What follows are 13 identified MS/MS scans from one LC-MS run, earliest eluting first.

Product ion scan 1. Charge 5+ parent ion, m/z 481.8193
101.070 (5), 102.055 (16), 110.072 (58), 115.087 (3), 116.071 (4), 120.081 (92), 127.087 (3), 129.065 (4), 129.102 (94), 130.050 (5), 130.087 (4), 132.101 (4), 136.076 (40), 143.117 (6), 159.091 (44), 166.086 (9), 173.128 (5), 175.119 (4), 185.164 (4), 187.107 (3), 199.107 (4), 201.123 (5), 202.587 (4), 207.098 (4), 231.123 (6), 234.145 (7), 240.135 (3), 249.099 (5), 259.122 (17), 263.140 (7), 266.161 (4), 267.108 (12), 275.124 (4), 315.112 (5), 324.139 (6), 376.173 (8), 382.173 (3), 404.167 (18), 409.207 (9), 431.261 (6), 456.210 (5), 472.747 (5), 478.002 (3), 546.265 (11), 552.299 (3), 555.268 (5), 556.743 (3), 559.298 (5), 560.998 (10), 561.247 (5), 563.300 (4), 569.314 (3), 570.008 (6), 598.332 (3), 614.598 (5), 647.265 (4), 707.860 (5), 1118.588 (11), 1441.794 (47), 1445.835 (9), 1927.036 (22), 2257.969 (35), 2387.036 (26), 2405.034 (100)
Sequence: (+42.01)-SHHWGYSKHNGPENWHKDF
Estimated probability: 0.90
Alternatives: nothing close
Mods: acetylation on the N-terminus | Precursor mass error: +3.3 ppm | Bond coverage: 7 of 18
Annotated peaks:
a1: 102.055
immonium H: 110.072
immonium F: 120.081
b1: 130.050
immonium Y: 136.076
immonium W: 159.091
y1: 166.086
b3++: 202.587
b2-H2O: 249.099
int(KH): 266.161
b2: 267.108
int(HH): 275.124
b5++: 324.139
a3: 376.173
b3: 404.167
y3: 409.207
y4: 546.265
y9-NH3++: 556.743
b5: 647.265

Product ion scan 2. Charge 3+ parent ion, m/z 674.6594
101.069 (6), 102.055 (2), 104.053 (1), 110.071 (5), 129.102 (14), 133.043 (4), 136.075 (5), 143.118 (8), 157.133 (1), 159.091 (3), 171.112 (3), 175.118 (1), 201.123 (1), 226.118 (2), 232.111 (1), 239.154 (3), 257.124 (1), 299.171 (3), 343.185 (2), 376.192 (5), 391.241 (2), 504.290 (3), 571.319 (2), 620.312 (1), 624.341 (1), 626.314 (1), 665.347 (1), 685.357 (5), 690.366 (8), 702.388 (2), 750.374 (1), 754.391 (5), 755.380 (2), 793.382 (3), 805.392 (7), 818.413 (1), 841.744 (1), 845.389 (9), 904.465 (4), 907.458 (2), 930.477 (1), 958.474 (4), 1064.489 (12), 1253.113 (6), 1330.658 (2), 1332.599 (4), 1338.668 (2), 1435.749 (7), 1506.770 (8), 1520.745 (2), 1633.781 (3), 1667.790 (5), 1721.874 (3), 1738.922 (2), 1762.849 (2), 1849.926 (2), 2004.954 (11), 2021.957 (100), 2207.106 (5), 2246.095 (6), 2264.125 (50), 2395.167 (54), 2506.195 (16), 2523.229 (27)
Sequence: RVESVNC(+57.02)IC(+57.02)VDWKGGSR
Estimated probability: 0.99
Alternatives: nothing close
Mods: carbamidomethylation on C7 and carbamidomethylation on C9 | Precursor mass error: -0.4 ppm | Bond coverage: 10 of 16
Annotated peaks:
immonium E: 102.055
immonium C(cam): 133.043
immonium W: 159.091
y1: 175.118
b6++: 343.185
y4: 376.192
y5: 504.290
b5: 571.319
b6: 685.357
y6: 690.366
y7: 805.392
b7: 845.389
y8: 904.465
a8: 930.477
b8: 958.474
y9: 1064.489
b11: 1332.599
parent: 2021.957

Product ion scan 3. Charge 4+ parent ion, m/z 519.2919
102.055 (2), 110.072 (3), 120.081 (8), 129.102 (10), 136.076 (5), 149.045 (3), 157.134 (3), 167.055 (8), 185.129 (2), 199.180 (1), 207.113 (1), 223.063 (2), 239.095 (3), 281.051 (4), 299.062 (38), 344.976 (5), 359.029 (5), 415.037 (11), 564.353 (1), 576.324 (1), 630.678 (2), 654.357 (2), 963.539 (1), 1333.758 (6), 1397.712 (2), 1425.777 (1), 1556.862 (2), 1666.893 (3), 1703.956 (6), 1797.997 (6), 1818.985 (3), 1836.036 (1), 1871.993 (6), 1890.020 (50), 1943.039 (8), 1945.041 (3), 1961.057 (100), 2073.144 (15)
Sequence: IAADRVDKIERGGELRIY
Estimated probability: 0.90
Alternatives: nothing close
Mods: none | Precursor mass error: +2.6 ppm | Bond coverage: 7 of 17
Annotated peaks:
immonium E: 102.055
immonium Y: 136.076
a2: 157.134
b2: 185.129
y4: 564.353
y16+++: 630.678
y17+++: 654.357
y8: 963.539
y11: 1333.758
y14: 1703.956
y15: 1818.985
y16: 1890.020
y17-H2O: 1943.039
y17: 1961.057

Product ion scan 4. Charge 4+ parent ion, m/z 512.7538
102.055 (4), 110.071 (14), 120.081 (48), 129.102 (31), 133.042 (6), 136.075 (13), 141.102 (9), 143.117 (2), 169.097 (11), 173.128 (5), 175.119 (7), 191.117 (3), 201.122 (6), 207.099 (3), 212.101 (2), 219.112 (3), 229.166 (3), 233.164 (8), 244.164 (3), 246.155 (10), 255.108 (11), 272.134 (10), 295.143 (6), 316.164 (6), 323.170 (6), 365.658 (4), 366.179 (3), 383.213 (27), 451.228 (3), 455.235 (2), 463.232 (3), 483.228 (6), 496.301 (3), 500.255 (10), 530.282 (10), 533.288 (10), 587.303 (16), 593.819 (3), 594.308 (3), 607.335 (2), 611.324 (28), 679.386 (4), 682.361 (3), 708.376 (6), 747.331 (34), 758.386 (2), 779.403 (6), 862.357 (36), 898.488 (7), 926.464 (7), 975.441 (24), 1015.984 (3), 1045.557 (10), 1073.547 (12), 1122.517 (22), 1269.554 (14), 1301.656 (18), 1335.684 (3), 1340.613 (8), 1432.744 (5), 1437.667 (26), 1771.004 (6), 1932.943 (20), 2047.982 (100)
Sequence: DRPNKPAFFIDC(+57.02)GFHAR
Estimated probability: 0.99
Alternatives: nothing close
Mods: carbamidomethylation on C12 | Precursor mass error: +0.7 ppm | Bond coverage: 14 of 16
Annotated peaks:
immonium H: 110.071
immonium F: 120.081
immonium C(cam): 133.042
int(PA-CO): 141.102
int(PA): 169.097
y1: 175.119
int(AF-CO): 191.117
int(PN): 212.101
int(AF): 219.112
y2: 246.155
b2-NH3: 255.108
b2: 272.134
int(FF): 295.143
int(PAF): 316.164
y6-NH3++: 365.658
int(AFF): 366.179
y3: 383.213
b8-NH3++: 455.235
int(PAFF): 463.232
b4: 483.228
y4: 530.282
y5: 587.303
b10++: 593.819
b5: 611.324
b6: 708.376
y6: 747.331
y7: 862.357
y8: 975.441
a9: 1045.557
b9: 1073.547
y9: 1122.517
b11: 1301.656
y11: 1340.613
y12: 1437.667
y16: 1932.943
parent: 2047.982

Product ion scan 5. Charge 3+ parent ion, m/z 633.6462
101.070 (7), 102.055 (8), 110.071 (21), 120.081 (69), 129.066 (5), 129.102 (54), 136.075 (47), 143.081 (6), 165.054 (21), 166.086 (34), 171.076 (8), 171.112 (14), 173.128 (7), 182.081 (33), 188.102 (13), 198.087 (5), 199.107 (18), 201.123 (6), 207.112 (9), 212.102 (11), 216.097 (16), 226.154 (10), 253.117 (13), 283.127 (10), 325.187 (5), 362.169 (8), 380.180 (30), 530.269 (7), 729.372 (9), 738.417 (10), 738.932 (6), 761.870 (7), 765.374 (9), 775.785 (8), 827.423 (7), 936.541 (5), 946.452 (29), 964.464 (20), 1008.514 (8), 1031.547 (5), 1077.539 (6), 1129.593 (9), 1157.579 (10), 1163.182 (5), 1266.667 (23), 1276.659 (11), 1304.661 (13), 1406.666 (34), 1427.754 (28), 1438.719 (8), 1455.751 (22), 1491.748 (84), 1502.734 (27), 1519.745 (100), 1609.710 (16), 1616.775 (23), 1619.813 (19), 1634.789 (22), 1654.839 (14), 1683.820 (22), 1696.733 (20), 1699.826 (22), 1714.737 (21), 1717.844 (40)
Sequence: NTFGPKIAGM(+15.99)C(+57.02)RGIPTY
Estimated probability: 0.90
Alternatives: nothing close
Mods: oxidation on M10 and carbamidomethylation on C11 | Precursor mass error: -0.6 ppm | Bond coverage: 5 of 16
Annotated peaks:
int(AG-CO): 101.070
immonium F: 120.081
int(AG): 129.066
immonium Y: 136.075
int(GI): 171.112
y1: 182.081
a2: 188.102
b2-H2O: 198.087
int(PT): 199.107
b2: 216.097
int(PK): 226.154
y2: 283.127
y3-H2O: 362.169
y3: 380.180
b13: 1406.666
b14-CH4SO: 1455.751
a14: 1491.748
b14-NH3: 1502.734
b14: 1519.745
y15: 1683.820
b16-H2O: 1699.826
b16: 1717.844

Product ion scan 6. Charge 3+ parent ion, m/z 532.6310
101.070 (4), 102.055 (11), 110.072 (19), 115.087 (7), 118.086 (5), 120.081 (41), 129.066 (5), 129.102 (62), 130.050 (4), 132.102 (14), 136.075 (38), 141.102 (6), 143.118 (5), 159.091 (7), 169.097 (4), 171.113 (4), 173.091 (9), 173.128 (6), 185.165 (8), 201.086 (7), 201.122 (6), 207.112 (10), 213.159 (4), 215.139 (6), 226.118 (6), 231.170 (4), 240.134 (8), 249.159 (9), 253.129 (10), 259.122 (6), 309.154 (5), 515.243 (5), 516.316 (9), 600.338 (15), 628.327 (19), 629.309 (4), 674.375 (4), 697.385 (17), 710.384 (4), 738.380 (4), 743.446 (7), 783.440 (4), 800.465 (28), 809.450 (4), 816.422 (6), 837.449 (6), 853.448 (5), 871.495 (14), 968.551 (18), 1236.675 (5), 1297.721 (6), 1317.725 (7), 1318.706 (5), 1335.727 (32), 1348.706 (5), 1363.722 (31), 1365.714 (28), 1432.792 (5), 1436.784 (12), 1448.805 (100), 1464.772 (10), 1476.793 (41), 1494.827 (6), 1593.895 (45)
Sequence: AEEKGIPAGNIREVL
Estimated probability: 0.99
Alternatives: nothing close
Mods: none | Precursor mass error: +2.1 ppm | Bond coverage: 10 of 14
Annotated peaks:
immonium E: 102.055
y1: 132.102
a2: 173.091
b2: 201.086
y2-H2O: 213.159
int(PAG): 226.118
y2: 231.170
b5: 515.243
y4: 516.316
a6: 600.338
b6: 628.327
y6: 743.446
y7-NH3: 783.440
y7: 800.465
b9: 853.448
y8: 871.495
y9: 968.551
b12: 1236.675
b13-NH3: 1348.706
b13: 1365.714
a14: 1436.784
b14: 1464.772

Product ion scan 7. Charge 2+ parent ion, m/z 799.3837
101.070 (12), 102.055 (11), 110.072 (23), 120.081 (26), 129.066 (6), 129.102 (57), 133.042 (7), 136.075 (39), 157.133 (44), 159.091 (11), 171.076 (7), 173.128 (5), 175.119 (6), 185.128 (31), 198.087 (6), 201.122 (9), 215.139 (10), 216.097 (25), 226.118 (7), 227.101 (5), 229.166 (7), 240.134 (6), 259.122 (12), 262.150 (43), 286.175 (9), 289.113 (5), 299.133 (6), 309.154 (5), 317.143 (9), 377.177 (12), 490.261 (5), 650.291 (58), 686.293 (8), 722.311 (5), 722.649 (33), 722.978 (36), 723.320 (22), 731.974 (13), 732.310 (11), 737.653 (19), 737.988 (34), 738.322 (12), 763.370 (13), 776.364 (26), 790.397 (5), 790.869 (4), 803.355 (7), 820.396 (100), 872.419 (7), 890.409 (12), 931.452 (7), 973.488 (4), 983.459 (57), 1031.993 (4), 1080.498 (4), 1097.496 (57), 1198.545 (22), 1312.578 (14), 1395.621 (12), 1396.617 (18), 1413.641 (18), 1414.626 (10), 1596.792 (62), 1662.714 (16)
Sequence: AITNTNYGIC(+57.02)LDSR
Estimated probability: 0.99
Alternatives: nothing close
Mods: carbamidomethylation on C10 | Precursor mass error: -2.4 ppm | Bond coverage: 12 of 13
Annotated peaks:
immonium C(cam): 133.042
immonium Y: 136.075
a2: 157.133
y1: 175.119
b2: 185.128
int(TN-H2O): 198.087
int(IT): 215.139
int(TN): 216.097
y2: 262.150
b3: 286.175
int(TNT-H2O): 299.133
int(TNT): 317.143
y3: 377.177
y4: 490.261
y5: 650.291
y6: 763.370
parent-NH3++: 790.869
y7: 820.396
b9-NH3: 931.452
y8: 983.459
y9: 1097.496
y10: 1198.545
y12-H2O: 1395.621
y12-NH3: 1396.617
y12: 1413.641

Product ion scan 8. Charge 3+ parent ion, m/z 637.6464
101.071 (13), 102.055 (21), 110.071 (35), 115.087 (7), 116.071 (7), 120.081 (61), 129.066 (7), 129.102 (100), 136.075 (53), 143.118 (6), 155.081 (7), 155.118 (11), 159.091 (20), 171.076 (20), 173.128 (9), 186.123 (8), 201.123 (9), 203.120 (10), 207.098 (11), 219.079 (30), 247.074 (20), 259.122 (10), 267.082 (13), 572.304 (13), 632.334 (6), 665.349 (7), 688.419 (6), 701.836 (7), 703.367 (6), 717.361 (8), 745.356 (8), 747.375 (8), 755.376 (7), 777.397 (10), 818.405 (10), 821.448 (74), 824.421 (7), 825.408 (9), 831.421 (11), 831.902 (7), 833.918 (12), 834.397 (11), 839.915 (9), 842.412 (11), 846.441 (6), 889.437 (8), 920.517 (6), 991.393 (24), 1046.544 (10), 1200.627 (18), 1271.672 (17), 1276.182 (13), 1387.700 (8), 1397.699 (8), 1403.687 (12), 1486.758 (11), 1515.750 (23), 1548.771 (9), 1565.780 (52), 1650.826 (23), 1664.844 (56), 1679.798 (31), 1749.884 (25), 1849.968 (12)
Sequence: DMVTRC(+57.02)NNVGVRIYVD
Estimated probability: 0.99
Alternatives: nothing close
Mods: carbamidomethylation on C6 | Precursor mass error: +1.8 ppm | Bond coverage: 8 of 15
Annotated peaks:
immonium Y: 136.075
a2: 219.079
b2: 247.074
b12++: 701.836
y7: 821.448
y14-NH3++: 824.421
b14++: 839.915
b15++: 889.437
y8: 920.517
b8: 991.393
b13: 1515.750
y13: 1565.780
y14: 1664.844

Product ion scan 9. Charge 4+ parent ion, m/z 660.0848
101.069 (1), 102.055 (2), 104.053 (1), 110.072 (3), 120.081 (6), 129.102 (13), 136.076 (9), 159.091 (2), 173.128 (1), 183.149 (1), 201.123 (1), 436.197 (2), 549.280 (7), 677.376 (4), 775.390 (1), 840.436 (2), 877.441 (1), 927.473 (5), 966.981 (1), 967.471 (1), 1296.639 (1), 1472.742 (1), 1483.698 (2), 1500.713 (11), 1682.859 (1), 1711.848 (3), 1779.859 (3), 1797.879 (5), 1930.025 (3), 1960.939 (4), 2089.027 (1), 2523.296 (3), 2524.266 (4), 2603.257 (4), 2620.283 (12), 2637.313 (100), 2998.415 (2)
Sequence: NPSRPWWERYQPISYKIC(+57.02)TR
Estimated probability: 0.90
Alternatives: nothing close
Mods: carbamidomethylation on C18 | Precursor mass error: +1.2 ppm | Bond coverage: 7 of 19
Annotated peaks:
immonium E: 102.055
immonium Y: 136.076
immonium W: 159.091
y3: 436.197
y4: 549.280
y5: 677.376
y6: 840.436
y7: 927.473
b11-NH3: 1483.698
b11: 1500.713
b14-H2O: 1779.859
b14: 1797.879
b15: 1960.939
b16: 2089.027
y19: 2523.296
parent: 2637.313

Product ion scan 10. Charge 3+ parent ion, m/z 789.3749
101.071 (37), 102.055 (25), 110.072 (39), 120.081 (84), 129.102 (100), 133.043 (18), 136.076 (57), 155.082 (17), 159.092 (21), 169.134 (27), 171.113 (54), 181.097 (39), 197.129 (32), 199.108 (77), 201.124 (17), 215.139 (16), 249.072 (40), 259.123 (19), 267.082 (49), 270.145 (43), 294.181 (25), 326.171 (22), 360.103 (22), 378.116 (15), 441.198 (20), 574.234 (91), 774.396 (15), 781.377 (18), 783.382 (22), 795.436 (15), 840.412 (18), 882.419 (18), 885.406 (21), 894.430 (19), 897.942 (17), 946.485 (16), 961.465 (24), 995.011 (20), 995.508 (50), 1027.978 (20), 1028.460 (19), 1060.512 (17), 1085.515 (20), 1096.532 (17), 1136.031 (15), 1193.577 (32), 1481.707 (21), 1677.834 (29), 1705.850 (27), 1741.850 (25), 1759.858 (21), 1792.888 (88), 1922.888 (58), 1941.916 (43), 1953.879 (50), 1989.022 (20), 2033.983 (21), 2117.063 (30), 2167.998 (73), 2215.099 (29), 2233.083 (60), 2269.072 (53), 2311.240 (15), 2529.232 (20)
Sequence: PTITPREPWDGKDGELPVEDD
Estimated probability: 0.99
Alternatives: nothing close
Mods: none | Precursor mass error: -1.9 ppm | Bond coverage: 11 of 20
Annotated peaks:
immonium E: 102.055
immonium W: 159.092
int(PV-CO): 169.134
a2: 171.113
b2-H2O: 181.097
int(PV): 197.129
b2: 199.108
int(TI): 215.139
y2: 249.072
b3-H2O: 294.181
int(PVE): 326.171
y3-H2O: 360.103
y3: 378.116
int(PVED): 441.198
y5: 574.234
parent-H2O+++: 783.382
b7: 795.436
b15++: 840.412
b18++: 995.011
y18++: 1027.978
b10: 1193.577
b16: 1792.888
y17: 1953.879
b18: 1989.022
y19: 2167.998
b20-H2O: 2215.099
b20: 2233.083
y20: 2269.072

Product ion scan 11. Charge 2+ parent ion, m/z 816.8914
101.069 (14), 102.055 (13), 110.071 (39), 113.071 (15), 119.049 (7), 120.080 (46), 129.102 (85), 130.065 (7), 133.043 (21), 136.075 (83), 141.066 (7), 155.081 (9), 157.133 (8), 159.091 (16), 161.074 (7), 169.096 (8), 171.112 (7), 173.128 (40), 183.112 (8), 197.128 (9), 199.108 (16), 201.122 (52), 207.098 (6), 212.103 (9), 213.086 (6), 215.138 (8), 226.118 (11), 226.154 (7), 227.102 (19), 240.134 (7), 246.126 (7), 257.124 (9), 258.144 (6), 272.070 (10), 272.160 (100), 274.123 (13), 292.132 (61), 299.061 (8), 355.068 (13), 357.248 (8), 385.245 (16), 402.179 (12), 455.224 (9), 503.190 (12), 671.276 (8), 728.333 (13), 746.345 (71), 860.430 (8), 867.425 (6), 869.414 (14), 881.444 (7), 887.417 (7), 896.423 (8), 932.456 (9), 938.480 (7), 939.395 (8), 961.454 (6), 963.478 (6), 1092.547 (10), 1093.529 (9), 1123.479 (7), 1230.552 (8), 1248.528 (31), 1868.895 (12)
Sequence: TVALPSSC(+57.02)APAGTQC(+57.02)L
Estimated probability: 0.90
Alternatives: nothing close
Mods: carbamidomethylation on C8 and carbamidomethylation on C15 | Precursor mass error: +2.2 ppm | Bond coverage: 5 of 15
Annotated peaks:
immonium Q: 101.069
immonium C(cam): 133.043
a2: 173.128
b2-H2O: 183.112
b2: 201.122
int(PAG): 226.118
int(APA): 240.134
b3: 272.160
y2-H2O: 274.123
y2: 292.132
a4: 357.248
b4: 385.245
y3-H2O: 402.179
int(PAGTQ): 455.224
int(PSSC(+57.02)A): 503.190
y7-H2O: 728.333
y7: 746.345
b9-H2O: 869.414
b9: 887.417
y12: 1248.528

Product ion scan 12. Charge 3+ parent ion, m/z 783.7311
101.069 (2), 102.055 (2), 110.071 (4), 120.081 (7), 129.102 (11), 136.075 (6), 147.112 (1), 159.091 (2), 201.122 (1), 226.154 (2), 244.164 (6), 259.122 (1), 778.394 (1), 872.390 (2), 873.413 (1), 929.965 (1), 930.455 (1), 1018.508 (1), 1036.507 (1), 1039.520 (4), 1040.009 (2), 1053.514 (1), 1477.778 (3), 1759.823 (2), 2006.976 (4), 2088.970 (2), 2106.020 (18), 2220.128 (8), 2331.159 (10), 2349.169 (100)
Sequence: EWRWVDIAKEC(+57.02)ERYLAPK
Estimated probability: 0.90
Alternatives: nothing close
Mods: carbamidomethylation on C11 | Precursor mass error: -0.9 ppm | Bond coverage: 5 of 17
Annotated peaks:
a1: 102.055
y1-H2O: 129.102
immonium Y: 136.075
y1: 147.112
immonium W: 159.091
y2-H2O: 226.154
y2: 244.164
b6: 872.390
y8-H2O: 1018.508
y8: 1036.507
b16++: 1053.514
y12: 1477.778
b16-NH3: 2088.970
b16: 2106.020
y17: 2220.128
parent: 2349.169

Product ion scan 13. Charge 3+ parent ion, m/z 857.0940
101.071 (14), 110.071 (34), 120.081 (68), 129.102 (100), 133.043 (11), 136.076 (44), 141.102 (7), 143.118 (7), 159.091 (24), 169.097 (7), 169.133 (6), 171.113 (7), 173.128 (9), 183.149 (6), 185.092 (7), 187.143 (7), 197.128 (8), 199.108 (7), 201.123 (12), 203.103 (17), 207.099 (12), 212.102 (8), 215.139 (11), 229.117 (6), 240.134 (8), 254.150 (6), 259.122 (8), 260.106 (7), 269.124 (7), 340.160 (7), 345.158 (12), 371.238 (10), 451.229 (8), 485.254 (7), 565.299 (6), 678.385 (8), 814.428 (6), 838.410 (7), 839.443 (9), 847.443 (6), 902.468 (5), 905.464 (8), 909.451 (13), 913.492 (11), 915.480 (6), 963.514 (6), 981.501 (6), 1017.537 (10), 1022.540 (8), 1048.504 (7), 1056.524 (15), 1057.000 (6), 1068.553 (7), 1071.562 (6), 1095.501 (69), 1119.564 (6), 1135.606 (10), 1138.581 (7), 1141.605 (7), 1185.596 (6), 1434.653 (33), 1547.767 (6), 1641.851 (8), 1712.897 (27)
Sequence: LAC(+57.02)LPPAGEILPNGAPC(+57.02)YISGWGR
Estimated probability: 0.90
Alternatives: nothing close
Mods: carbamidomethylation on C3 and carbamidomethylation on C17 | Precursor mass error: -0.6 ppm | Bond coverage: 7 of 23
Annotated peaks:
immonium C(cam): 133.043
immonium Y: 136.076
immonium W: 159.091
int(PNG): 269.124
int(PNGA): 340.160
b3: 345.158
int(PPAGEI): 565.299
y7: 838.410
b9: 909.451
b10: 1022.540
y20++: 1056.524
y9: 1095.501
b11: 1135.606
y13: 1434.653
y14: 1547.767

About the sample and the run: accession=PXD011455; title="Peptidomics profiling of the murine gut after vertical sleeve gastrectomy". Sample species: Mus musculus. The study asks whether raised plasma GLP-1 and PYY after bariatric surgery come from changes in gut hormone production. Peptides were profiled in stomach, intestinal regions and pancreas of mice after vertical sleeve gastrectomy or sham surgery. Sample conditions: extract: 80% acetonitrile supernatant, HLB solid phase extraction, reduced and alkylated peptides. Enzyme: none (no digestion step). Spectrometer: Q Exactive.